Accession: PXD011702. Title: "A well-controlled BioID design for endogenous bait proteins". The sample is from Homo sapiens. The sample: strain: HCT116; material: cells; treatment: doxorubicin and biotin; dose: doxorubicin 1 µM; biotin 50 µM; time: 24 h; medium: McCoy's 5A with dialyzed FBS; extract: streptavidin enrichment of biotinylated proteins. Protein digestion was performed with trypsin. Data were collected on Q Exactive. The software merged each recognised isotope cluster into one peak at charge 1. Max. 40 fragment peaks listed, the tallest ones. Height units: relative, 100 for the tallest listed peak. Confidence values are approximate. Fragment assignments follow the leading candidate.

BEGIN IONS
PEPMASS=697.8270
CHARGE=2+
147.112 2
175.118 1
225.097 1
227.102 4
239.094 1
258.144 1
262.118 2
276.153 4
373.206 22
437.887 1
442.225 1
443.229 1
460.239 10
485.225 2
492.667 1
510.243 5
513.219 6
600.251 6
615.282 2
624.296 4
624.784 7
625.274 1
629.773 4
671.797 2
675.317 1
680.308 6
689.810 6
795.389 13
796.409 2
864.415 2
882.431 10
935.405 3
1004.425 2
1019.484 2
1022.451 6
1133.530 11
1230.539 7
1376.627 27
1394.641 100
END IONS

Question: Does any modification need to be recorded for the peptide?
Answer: Negative.

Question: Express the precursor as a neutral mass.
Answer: The expression (m/z − 1.00728) × 2 evaluates to 1393.639 Da.

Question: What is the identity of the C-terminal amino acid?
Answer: Lysine, symbol K.

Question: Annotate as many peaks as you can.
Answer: 147.11 [y(1) +K], 276.15 [y(2) +E], 373.21 [y(3) +P], 460.24 [y(4) +S], 795.39 [y(7) +PTH], 882.43 [y(8) +S], 1019.48 [y(9) +H], 510.24 [y(9) 2+], 1133.53 [y(11) +GG], 624.30 [y(12) 2+ +N], 262.12 [b(2) +FN], 513.22 [b(5) +GGH], 600.25 [b(6) +S], 935.41 [b(9) +PTH], 1022.45 [b(10) +S], 258.14 [y(2)-H2O], 442.23 [y(4)-H2O], 864.42 [y(8)-H2O], 615.28 [y(12)-H2O 2+], 1004.43 [b(10)-H2O], 1230.54 [b(12)-H2O], 485.23 [a(5)], 1394.64 [precursor], 225.10 [internal HS], 227.10 [internal PE]

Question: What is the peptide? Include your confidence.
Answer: FNGGHSPTHSPEK (near certain)